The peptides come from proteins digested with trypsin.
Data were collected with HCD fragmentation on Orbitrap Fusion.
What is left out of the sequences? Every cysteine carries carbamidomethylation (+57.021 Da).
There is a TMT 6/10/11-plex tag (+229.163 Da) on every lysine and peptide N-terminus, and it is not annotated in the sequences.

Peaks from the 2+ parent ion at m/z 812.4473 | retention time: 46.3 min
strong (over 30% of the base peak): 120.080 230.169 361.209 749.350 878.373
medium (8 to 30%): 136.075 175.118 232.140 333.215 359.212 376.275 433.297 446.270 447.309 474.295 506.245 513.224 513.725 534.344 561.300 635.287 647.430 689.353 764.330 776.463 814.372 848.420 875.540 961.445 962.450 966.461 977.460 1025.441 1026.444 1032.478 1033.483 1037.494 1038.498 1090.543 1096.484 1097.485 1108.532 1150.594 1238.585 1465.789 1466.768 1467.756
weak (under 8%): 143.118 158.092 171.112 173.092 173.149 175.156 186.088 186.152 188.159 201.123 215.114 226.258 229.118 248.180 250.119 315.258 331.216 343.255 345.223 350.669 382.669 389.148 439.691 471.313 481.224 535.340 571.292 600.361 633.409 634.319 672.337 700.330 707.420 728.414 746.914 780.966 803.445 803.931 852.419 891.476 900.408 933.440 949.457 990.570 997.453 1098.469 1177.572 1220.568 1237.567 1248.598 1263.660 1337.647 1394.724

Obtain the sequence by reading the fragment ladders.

Precursor m/z = 812.4473, charge = 2+, neutral mass = 1622.880 Da.

y ions: C-terminus first, starting mass water plus a proton (19.018):
y1 376.275: +357.257 = K(+229.16)
y2 447.309: +71.034 = A
y3 534.344: +87.035 = S
y4 647.430: +113.086 = L/I
y5 776.463: +129.033 = E
y6 875.540: +99.077 = V
y7 990.570: +115.030 = D
y8 1150.594: +160.024 = C(+57.02)
y9 1263.660: +113.066 = L/I
From the last y ion up to MH+: 360.23 = M with the terminal +229.16

Take a proton (1.007) as the start and read the b series from the N-terminus:
b1 361.209: +360.202 = M with the terminal +229.16
b2 474.295: +113.086 = L/I
b3 634.319: +160.024 = C(+57.02)
b4 749.350: +115.031 = D
b5 848.420: +99.070 = V
b6 977.460: +129.040 = E
b7 1090.543: +113.083 = L/I
b8 1177.572: +87.029 = S
b9 1248.598: +71.026 = A
From the last b ion to the whole peptide (MH+, less water): 357.28 = K(+229.16)

Spectrum assigned to MICDVEISAK (calc. 1622.878 Da). Note that the steps do not separate L from I.

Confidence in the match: 0.99
Assigned peaks:
230.169	whole tag
749.350	b4
361.209	b1
376.275	y1
977.460	b6
534.344	y3
333.215	a1
647.430	y4
474.295	b2
848.420	b5
1090.543	b7
875.540	y6
1150.594	y8
447.309	y2
776.463	y5
990.570	y7
1263.660	y9
803.931	precursor-NH3++
803.445	precursor-H2O++
389.148	int ICD
1177.572	b8
634.319	b3
1248.598	b9